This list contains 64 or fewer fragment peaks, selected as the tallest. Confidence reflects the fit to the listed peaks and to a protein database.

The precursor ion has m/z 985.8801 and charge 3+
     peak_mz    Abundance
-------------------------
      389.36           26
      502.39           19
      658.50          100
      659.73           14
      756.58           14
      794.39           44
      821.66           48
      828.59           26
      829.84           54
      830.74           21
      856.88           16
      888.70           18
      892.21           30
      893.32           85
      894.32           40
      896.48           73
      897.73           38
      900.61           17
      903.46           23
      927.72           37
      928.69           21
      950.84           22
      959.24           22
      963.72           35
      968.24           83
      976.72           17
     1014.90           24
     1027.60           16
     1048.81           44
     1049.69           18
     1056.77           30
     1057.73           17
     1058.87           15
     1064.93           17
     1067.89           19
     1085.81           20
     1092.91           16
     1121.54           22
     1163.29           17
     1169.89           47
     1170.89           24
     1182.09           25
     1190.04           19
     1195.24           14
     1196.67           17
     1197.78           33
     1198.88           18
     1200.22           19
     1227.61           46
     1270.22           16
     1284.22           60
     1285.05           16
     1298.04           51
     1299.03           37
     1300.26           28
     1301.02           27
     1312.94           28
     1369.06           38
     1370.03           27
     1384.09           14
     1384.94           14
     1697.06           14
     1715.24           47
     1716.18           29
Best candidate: LLEPVYLVEIQAPEQ(+0.98)ALGGIYGVLNQK
Confidence in the match: 0.60
Other candidates: LLEPVYLVEIQAPEQALGGIYGVLNQK with an M+1 precursor, 0.20
Ion assignments for the first candidate: {"658.50": "y6", "1284.22": "b24 2+", "829.84": "y16 2+", "1298.04": "b11", "821.66": "y7", "1169.89": "b10", "1227.61": "b23 2+", "1048.81": "y10", "794.39": "y15 2+", "1369.06": "b12", "927.72": "b8", "1299.03": "b11 isotope", "1056.77": "b9", "1370.03": "b12 isotope", "828.59": "b7", "389.36": "y3", "1170.89": "b10 isotope", "1121.54": "y21 2+", "950.84": "y18 2+", "928.69": "b8 isotope", "502.39": "y4", "1049.69": "y10 isotope", "1057.73": "b9 isotope", "1064.93": "y20 2+"}

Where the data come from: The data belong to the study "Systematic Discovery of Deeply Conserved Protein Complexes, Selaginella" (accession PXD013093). The sample is from Selaginella moellendorffii. The sample: run type: fraction series; material: green tissue; extract: native protein extract, size exclusion chromatography; fraction: SEC fraction 06. The digest was prepared with trypsin. What were the spectra measured on? Orbitrap Fusion Lumos. Low-resolution MS/MS; allow 0.5 m/z on fragment masses.